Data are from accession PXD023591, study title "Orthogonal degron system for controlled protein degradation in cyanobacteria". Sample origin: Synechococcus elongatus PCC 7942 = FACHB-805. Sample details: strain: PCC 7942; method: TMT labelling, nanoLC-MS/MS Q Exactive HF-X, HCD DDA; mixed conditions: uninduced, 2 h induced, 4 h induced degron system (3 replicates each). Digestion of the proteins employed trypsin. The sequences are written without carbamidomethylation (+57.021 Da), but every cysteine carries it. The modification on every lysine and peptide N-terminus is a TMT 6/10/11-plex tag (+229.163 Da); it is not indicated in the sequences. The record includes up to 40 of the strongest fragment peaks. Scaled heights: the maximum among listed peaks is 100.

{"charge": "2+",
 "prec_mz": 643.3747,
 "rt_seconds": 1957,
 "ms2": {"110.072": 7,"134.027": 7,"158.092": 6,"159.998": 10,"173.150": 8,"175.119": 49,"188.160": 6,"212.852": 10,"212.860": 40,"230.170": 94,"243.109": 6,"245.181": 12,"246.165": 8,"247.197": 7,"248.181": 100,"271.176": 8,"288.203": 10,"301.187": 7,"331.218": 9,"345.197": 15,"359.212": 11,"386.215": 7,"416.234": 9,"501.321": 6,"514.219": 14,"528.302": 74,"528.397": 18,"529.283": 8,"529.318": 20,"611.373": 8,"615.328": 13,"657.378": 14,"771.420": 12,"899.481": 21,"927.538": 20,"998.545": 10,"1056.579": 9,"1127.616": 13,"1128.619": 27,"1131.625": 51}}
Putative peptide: EGLQNQVIR
ID confidence: 99%
Intensity explained: 38%; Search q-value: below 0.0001; Source protein: Methyl-accepting chemotaxis sensory transducer (Synpcc7942_1015, Q31PH4); Species: Synechococcus elongatus; Precursor neutral mass: 1284.735 Da; Order not shown by the fragments: none
Peak identities: 158.09 -> y1-NH3+, 175.12 -> y1+, 230.17 -> intact tag, 271.18 -> y2-NH3+, 288.20 -> y2+, 331.22 -> a1+, 359.21 -> b1+, 416.23 -> b2+, 501.32 -> a3+, 529.32 -> b3+, 657.38 -> b4+, 771.42 -> b5+, 899.48 -> b6+, 927.54 -> y8+, 998.55 -> b7+